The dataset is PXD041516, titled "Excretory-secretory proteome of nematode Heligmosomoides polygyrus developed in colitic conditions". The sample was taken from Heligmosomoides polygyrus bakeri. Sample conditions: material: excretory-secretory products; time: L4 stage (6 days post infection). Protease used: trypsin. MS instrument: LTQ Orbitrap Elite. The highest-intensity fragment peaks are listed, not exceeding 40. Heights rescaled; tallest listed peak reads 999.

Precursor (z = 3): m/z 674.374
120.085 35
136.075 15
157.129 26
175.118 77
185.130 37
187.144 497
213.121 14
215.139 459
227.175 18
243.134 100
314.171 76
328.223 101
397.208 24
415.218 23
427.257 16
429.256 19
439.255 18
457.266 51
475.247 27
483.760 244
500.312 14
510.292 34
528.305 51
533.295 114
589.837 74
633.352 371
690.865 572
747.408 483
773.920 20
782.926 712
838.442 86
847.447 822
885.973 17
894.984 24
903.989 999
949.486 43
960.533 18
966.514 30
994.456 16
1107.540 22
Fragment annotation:
175.118  y1
185.130  internal AL
187.144  a2
215.139  b2
227.175  internal LL
243.134  internal LE
314.171  internal LEA
328.223  b3
415.218  internal DSIV
427.257  internal LLEA
439.255  b4-H2O
457.266  b4
475.247  y8-NH3^2
483.760  y8^2
500.312  a5
510.292  b5-H2O
528.305  b5
533.295  y9^2
589.837  y10^2
633.352  y11^2
690.865  y12^2
747.408  y13^2
773.920  y14-H2O^2
782.926  y14^2
838.442  y15-H2O^2
847.447  y15^2
894.984  y16-H2O^2
903.989  y16^2
949.486  y8-NH3
960.533  y17^2
966.514  y8
Peptide candidates:
1. TLLEALDSIVPPQRPTDR (secure, 99%)
Modifications: none
Monoisotopic mass: 2020.0953 Da
Matched intensity: 97%
Bond coverage: 11 of 17
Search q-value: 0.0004
Protein's organism: Heligmosomoides polygyrus
Observed mass: 2020.100 Da
Order taken from the database: P11-D17